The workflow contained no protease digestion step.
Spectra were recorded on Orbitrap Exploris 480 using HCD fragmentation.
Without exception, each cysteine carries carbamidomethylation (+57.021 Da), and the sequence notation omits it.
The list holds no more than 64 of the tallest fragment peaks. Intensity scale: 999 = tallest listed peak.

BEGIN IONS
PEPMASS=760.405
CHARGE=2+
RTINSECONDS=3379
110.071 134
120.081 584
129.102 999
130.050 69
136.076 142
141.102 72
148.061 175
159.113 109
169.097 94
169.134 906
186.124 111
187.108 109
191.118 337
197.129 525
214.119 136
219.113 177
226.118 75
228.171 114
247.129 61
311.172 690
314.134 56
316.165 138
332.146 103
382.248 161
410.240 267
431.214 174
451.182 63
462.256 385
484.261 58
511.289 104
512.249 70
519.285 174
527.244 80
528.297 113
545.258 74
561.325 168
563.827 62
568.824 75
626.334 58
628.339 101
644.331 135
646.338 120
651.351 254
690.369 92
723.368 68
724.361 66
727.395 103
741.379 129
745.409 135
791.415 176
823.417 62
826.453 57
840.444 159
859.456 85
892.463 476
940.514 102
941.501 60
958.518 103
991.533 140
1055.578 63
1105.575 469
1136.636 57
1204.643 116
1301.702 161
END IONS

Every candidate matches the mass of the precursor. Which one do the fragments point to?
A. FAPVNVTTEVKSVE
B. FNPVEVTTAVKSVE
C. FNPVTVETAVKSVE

FAPVNVTTEVKSVE, choice A. The counts of b and y ions that match are 14 for A, 4 for B and 4 for C.

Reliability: confident, 99%
Fragment assignments:
m/z 120.08: Imm-F
m/z 130.05: y1-H2O
m/z 148.06: y1
m/z 191.12: a2
m/z 219.11: b2
m/z 247.13: y2
m/z 311.17: int. PVN
m/z 314.13: int. TTE-H2O
m/z 316.17: b3
m/z 332.15: int. TTE
m/z 410.24: int. PVNV
m/z 431.21: int. VTTE
m/z 462.26: y4
m/z 511.29: int. PVNVT
m/z 512.25: b5-NH3
m/z 561.33: y5
m/z 651.35: y12++
m/z 690.37: y6
m/z 791.42: y7
m/z 892.46: y8
m/z 991.53: y9
m/z 1105.58: y10
m/z 1204.64: y11
m/z 1301.70: y12